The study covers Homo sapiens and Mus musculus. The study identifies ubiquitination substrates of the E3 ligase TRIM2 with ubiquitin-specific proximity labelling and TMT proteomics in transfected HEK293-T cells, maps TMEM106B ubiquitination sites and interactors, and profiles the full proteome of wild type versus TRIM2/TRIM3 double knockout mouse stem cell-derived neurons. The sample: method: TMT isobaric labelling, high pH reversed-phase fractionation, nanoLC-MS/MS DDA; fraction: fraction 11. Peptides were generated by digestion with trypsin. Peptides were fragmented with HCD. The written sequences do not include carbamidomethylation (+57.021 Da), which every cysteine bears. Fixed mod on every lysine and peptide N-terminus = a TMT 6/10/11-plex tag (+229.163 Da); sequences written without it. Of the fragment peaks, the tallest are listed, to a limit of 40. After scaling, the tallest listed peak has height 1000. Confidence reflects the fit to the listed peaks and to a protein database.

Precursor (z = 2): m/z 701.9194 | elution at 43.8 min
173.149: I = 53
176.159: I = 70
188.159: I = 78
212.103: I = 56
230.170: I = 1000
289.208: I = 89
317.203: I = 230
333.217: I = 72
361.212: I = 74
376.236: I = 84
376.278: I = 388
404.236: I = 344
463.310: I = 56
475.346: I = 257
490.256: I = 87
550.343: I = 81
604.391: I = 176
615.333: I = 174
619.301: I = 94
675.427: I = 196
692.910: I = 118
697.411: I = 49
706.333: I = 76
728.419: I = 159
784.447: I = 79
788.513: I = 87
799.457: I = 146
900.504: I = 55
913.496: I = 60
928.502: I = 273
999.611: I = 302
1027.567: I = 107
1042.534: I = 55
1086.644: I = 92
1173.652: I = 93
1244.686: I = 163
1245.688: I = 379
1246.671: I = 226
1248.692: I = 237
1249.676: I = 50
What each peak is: {"376.278": "y1 +K", "475.346": "y2 +V", "604.391": "y3 +E", "675.427": "y4 +A", "788.513": "y5 +L", "999.611": "y7 +PN", "1086.644": "y8 +S", "317.203": "b1 +S", "404.236": "b2 +S", "615.333": "b4 +PN", "728.419": "b5 +L", "799.457": "b6 +A", "928.502": "b7 +E", "1027.567": "b8 +V", "289.208": "a1", "900.504": "a7", "212.103": "int PN", "230.170": "tag ion"}
Candidate peptides:
  SSPNLAEVK: 0.99
Modified residues: only the fixed ones | Formula: C56[13C]8H109N13[15N]2O19 | Monoisotopic mass: 1401.8233 Da | Mass error: +0.7 ppm | Explained intensity: 64% | Bond coverage: 7 of 8 | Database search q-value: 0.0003 | Protein: Protein deacetylase HDAC6 (Hdac6, Q9Z2V5) | Protein positions: 42-50 | Protein's organism: Mus musculus | Observed mass: 1401.824 Da | Cleavage: one end was not made by the enzyme